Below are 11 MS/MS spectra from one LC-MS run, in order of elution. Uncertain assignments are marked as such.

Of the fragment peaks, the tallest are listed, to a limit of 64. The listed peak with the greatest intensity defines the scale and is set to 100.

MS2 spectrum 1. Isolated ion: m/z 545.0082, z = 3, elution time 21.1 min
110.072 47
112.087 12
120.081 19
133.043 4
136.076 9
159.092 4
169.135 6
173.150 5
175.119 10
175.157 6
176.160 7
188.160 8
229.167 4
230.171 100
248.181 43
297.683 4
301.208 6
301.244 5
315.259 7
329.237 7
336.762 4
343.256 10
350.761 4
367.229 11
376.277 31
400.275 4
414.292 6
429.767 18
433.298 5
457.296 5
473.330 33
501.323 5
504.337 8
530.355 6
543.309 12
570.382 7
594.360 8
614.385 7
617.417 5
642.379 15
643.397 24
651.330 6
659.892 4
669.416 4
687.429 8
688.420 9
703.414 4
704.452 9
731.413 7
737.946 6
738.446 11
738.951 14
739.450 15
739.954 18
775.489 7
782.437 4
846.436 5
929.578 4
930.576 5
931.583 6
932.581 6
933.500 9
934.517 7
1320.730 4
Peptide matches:
1. (+229.16)-VQHLPVSAPPK(+229.16) with an M+2 precursor (good)
Species: Homo sapiens; Precursor neutral mass: 1632.003 Da (M+2 peak)
Annotated peaks:
y1 376.277
y2 473.330
y3 570.382
b1 329.237
b2 457.296
b3 594.360
b3++ 297.683
a1 301.244
H immonium 110.072
whole tag 230.171

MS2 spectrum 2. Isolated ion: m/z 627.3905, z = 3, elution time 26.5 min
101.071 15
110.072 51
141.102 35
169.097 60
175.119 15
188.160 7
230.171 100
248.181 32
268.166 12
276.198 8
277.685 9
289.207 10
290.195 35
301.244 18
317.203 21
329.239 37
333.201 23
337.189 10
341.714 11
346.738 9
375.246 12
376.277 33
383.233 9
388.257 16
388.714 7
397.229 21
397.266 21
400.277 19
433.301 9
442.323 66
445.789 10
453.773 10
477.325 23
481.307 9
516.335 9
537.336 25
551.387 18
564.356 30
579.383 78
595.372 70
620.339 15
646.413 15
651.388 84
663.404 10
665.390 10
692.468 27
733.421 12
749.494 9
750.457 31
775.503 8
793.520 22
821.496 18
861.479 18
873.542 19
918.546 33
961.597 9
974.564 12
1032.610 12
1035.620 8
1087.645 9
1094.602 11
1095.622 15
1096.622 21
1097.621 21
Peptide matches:
1. (+229.16)-VLHLTPAPAVSSTK(+229.16) with an M+1 precursor (firm)
Species: Homo sapiens; Precursor neutral mass: 1879.150 Da (M+1 peak)
Annotated peaks:
y1 376.277
y2 477.325
y3 564.356
y4 651.388
y5 750.457
y6 821.496
y7 918.546
b1 329.239
b2 442.323
b3 579.383
b3++ 290.195
b4 692.468
b4++ 346.738
b5 793.520
b5++ 397.266
b6++ 445.789
b7 961.597
b7++ 481.307
b5-H2O 775.503
b5-H2O++ 388.257
a1 301.244
a3 551.387
internal PA-CO 141.102
internal PA 169.097
internal PAV 268.166
internal PAPA 337.189
internal LTPA 383.233
H immonium 110.072
whole tag 230.171

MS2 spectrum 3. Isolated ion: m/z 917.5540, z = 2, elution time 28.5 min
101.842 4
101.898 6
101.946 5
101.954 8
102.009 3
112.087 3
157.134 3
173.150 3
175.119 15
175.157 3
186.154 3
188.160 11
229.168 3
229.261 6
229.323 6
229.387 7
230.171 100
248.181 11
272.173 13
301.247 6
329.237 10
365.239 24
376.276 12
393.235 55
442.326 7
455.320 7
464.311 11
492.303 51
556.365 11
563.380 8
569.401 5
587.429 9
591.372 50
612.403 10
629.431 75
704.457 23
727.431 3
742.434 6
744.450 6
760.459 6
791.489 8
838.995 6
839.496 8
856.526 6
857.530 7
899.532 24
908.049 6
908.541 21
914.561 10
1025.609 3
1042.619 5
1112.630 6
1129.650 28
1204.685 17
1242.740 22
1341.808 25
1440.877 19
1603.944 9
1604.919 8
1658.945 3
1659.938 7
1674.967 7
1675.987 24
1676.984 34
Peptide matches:
1. (+229.16)-YVVISQGLDK(+229.16)PR with an M+1 precursor (firm)
Species: Homo sapiens; Precursor neutral mass: 1833.093 Da (M+1 peak)
Annotated peaks:
y1 175.119
y2 272.173
y3 629.431
y6 914.561
y7 1042.619
y8 1129.650
y9 1242.740
y10 1341.808
y11 1440.877
b1 393.235
b2 492.303
b3 591.372
b4 704.457
b5 791.489
b9 1204.685
y3-NH3 612.403
y4-NH3 727.431
y8-NH3 1112.630
a1 365.239
a2 464.311
a3 563.380
precursor-H2O++ 908.049
precursor-NH3++ 908.541
internal K(+229.16)P 455.320
R-NH3 immonium 112.087
whole tag 230.171

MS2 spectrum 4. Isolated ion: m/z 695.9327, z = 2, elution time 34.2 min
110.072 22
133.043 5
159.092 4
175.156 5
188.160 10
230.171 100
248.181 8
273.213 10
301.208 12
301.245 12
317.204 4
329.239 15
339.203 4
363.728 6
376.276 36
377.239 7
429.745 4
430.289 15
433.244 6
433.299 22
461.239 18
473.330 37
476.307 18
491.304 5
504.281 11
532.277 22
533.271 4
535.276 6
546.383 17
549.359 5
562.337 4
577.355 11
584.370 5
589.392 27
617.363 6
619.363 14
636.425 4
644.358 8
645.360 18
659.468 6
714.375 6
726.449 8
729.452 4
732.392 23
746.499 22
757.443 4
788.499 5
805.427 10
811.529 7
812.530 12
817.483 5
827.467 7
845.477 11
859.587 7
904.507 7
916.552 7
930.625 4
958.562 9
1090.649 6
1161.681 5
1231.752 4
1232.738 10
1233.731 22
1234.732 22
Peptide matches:
1. (+229.16)-AC(+57.02)AISILGK(+229.16) (firm)
Precursor error: +6.4 ppm; Species: Homo sapiens; Precursor neutral mass: 1389.851 Da
Annotated peaks:
y1 376.276
y2 433.299
y3 546.383
y4 659.468
y5 746.499
y6 859.587
y7 930.625
y8 1090.649
b1 301.208
b2 461.239
b3 532.277
b4 645.360
b5 732.392
b6 845.477
b7 958.562
b5-H2O 714.375
b6-H2O 827.467
a1 273.213
a2 433.244
a3 504.281
a4 617.363
a6 817.483
C(cam) immonium 133.043
whole tag 230.171

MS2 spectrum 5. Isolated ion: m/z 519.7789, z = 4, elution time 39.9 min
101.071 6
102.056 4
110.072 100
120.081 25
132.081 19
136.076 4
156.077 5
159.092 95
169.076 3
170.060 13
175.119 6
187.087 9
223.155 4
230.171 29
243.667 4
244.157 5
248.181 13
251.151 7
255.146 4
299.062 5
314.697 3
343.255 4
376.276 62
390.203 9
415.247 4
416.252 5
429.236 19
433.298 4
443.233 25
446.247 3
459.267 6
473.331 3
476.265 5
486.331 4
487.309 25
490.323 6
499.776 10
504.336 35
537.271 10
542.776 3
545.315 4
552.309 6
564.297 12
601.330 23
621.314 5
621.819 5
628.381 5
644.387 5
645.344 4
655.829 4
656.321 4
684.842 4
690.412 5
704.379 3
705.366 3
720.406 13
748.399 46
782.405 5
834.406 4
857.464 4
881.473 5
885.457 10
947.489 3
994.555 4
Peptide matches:
1. (+229.16)-WANFHLENSGWQK(+229.16) with an M+1 precursor (firm)
Species: Homo sapiens; Precursor neutral mass: 2075.086 Da (M+1 peak)
Annotated peaks:
y1 376.276
y2 504.336
y3 690.412
b1 416.252
b3 601.330
b4 748.399
b5 885.457
b5++ 443.233
b6++ 499.776
b7++ 564.297
b8++ 621.314
y2-NH3 487.309
y2-NH3++ 244.157
b9-H2O++ 655.829
b9-NH3++ 656.321
a4 720.406
a5 857.464
internal HL-CO 223.155
internal HL 251.151
Q immonium 101.071
E immonium 102.056
H immonium 110.072
F immonium 120.081
W immonium 159.092
whole tag 230.171
b8++ isotope 621.819

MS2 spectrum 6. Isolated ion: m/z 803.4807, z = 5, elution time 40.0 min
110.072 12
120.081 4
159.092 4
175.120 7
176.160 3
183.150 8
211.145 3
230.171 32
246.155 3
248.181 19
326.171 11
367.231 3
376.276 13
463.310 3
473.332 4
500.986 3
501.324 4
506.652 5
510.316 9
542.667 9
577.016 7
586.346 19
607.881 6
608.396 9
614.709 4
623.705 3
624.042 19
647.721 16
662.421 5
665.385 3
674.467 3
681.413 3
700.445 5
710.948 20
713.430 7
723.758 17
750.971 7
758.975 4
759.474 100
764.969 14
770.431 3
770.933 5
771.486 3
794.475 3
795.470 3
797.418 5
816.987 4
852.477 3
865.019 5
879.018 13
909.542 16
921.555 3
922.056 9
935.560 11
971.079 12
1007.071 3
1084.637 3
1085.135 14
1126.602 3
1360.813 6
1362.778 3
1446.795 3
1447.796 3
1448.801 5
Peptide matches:
1. (+229.16)-SK(+229.16)PSK(+229.16)PSEPMLALDPIDPPGK(+229.16)PVPLNITR with an M+2 precursor (firm)
Species: Homo sapiens; Precursor neutral mass: 4012.367 Da (M+2 peak)
Annotated peaks:
y1 175.120
y6 713.430
y10++ 662.421
y11++ 710.948
y12++ 759.474
y12+++ 506.652
y13++ 816.987
y15++ 922.056
b2 674.467
b7++ 700.445
b8++ 764.969
b8+++ 510.316
b9+++ 542.667
b10++ 879.018
b10+++ 586.346
b11++ 935.560
b11+++ 624.042
b12++ 971.079
b12+++ 647.721
b14++ 1085.135
b14+++ 723.758
y7-NH3 795.470
y14-NH3++ 865.019
internal PI-CO 183.150
internal PI 211.145
internal LDP 326.171
whole tag 230.171

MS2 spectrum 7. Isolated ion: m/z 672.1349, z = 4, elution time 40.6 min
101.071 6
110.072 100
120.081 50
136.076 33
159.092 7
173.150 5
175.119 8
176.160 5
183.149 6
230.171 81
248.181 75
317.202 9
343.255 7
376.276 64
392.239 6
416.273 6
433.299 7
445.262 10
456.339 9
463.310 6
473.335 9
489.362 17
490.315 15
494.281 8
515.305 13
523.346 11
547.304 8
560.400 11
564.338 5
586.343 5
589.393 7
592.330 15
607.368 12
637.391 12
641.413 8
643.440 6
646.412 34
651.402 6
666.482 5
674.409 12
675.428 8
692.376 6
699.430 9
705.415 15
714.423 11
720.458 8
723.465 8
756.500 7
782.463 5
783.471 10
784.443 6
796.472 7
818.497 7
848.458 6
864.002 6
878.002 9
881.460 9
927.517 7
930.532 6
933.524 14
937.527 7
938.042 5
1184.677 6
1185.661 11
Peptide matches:
1. (+229.16)-SQFLIN(+0.98)GK(+229.16)PFYFHGVNK(+229.16) with an M+1 precursor (good)
Species: Homo sapiens; Precursor neutral mass: 2684.510 Da (M+1 peak)
Annotated peaks:
y1 376.276
y2 490.315
y3 589.393
y4 646.412
y5 783.471
y5++ 392.239
y6 930.532
y7++ 547.304
y16++ 1184.677
b1 317.202
b2 445.262
b3 592.330
b4 705.415
b5 818.497
b6 933.524
b8++ 674.409
b10++ 796.472
b11++ 878.002
b9-NH3++ 714.423
a3 564.338
Q immonium 101.071
H immonium 110.072
F immonium 120.081
Y immonium 136.076
whole tag 230.171

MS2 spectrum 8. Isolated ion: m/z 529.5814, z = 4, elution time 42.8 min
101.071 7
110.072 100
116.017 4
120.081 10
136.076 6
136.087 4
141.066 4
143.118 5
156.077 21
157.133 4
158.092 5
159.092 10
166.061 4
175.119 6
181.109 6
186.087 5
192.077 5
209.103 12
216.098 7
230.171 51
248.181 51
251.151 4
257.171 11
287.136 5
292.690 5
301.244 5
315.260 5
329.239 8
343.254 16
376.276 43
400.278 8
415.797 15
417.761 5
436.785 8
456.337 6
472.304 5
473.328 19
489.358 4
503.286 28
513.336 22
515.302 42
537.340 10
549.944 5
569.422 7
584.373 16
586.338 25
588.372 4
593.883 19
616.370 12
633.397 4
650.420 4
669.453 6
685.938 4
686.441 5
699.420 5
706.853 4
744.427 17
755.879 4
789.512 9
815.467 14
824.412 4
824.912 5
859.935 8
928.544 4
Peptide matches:
1. (+229.16)-IC(+57.02)IQAILQDK(+229.16)PK(+229.16) with an M+1 precursor (firm)
Species: Homo sapiens; Precursor neutral mass: 2114.296 Da (M+1 peak)
Annotated peaks:
y1 376.276
y2 473.328
y3++ 415.797
y5++ 537.340
y6++ 593.883
y7++ 650.420
y8++ 685.938
b1 343.254
b2 503.286
b3 616.370
b4 744.427
b5 815.467
b6 928.544
a1 315.260
a3 588.372
Q immonium 101.071
whole tag 230.171
y8++ isotope 686.441

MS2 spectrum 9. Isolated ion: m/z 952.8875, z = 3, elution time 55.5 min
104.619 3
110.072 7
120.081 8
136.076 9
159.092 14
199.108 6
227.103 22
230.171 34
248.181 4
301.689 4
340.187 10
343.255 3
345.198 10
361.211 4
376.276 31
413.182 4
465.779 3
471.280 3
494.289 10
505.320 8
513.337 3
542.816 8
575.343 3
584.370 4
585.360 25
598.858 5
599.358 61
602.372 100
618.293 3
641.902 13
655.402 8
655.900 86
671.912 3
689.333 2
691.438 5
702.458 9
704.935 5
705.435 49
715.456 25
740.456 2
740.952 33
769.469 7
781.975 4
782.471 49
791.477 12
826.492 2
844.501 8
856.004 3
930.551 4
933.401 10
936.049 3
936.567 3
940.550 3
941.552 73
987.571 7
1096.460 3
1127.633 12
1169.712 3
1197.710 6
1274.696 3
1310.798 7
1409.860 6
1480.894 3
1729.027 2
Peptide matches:
1. (+229.16)-DK(+229.16)PMGPLLVATFWPELPEK(+229.16) with an M+1 precursor (firm)
Species: Homo sapiens; Precursor neutral mass: 2855.641 Da (M+1 peak)
Annotated peaks:
y1 376.276
y2 505.320
y3 602.372
y3++ 301.689
y4 715.456
y5 844.501
y6 941.552
y6++ 471.280
y7 1127.633
y8 1274.696
b1 345.198
b2 702.458
b4 930.551
b4++ 465.779
b5 987.571
b5++ 494.289
b6++ 542.816
b7 1197.710
b7++ 599.358
b8 1310.798
b8++ 655.900
b9 1409.860
b9++ 705.435
b10 1480.894
b10++ 740.952
b11++ 791.477
b12 1729.027
y5-H2O 826.492
b12-H2O++ 856.004
a7 1169.712
internal PE-CO 199.108
internal PE 227.103
internal PEL 340.187
internal WPE 413.182
F immonium 120.081
W immonium 159.092
whole tag 230.171

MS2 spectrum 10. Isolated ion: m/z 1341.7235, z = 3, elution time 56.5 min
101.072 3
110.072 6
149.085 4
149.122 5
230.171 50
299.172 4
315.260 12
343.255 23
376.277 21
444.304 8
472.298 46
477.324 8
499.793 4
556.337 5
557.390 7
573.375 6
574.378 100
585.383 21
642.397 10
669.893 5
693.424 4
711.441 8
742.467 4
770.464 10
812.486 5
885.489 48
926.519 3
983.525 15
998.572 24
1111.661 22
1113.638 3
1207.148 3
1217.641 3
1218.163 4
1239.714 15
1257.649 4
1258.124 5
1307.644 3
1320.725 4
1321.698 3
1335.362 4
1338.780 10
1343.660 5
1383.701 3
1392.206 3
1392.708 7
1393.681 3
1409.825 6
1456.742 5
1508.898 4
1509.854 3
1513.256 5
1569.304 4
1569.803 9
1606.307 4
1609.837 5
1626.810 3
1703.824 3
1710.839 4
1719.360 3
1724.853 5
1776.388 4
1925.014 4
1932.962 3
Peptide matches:
1. (+229.16)-LEIGQDLIQVAVAQ(+0.98)YADTVRPEFYFNTHPTK(+229.16) (tentative)
2. (+229.16)-LEIGQDLIQVAVAQYADTVRPEFYFNTHPTK(+229.16) with an M+1 precursor (speculative)
Species: Homo sapiens; Precursor neutral mass: 4022.149 Da
Annotated peaks, assuming the first:
y1 376.277
y2 477.324
y3 574.378
y4 711.441
y5 812.486
y6 926.519
y11 1609.837
y14++ 983.525
y19++ 1258.124
y20++ 1307.644
y22++ 1392.708
y23++ 1456.742
y25++ 1569.803
b1 343.255
b2 472.298
b3 585.383
b4 642.397
b5 770.464
b6 885.489
b7 998.572
b8 1111.661
b9 1239.714
b10 1338.780
b11 1409.825
b12 1508.898
b22++ 1320.725
b26++ 1606.307
y4-H2O 693.424
a1 315.260
a2 444.304
a3 557.390
a5 742.467
internal IGQ 299.172
Q immonium 101.072
H immonium 110.072
whole tag 230.171

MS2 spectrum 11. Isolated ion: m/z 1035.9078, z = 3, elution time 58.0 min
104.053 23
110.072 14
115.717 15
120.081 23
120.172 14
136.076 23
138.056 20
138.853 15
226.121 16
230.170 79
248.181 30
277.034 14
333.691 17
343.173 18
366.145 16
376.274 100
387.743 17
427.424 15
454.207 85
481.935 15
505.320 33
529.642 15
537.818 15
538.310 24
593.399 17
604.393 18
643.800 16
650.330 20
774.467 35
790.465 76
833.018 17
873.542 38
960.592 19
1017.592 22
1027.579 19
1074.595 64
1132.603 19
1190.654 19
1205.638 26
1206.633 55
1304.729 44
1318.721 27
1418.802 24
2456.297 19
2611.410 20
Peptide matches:
1. (+229.16)-GLFQVVSGGMVLQLQQGDQVWVEK(+229.16) with an M+2 precursor (good)
Species: Homo sapiens; Precursor neutral mass: 3104.702 Da (M+2 peak)
Annotated peaks:
y1 376.274
y2 505.320
y3 604.393
y4 790.465
y7 1132.603
b5 774.467
b6 873.542
b8 1017.592
b9 1074.595
b10 1205.638
b11 1304.729
y20-NH3++ 1206.633
M immonium 104.053
F immonium 120.081
whole tag 230.170

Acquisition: Derived from Homo sapiens. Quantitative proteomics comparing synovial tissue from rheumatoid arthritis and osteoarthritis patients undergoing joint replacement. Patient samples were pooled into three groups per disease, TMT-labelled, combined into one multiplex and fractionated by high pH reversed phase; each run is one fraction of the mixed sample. Sample details: run type: fraction series; material: synovial tissue; mixed groups: rheumatoid arthritis pools and osteoarthritis pools; extract: high pH reversed-phase peptide fraction. Enzyme used for proteolysis: trypsin. Fragment spectra were generated by HCD and measured on Q Exactive.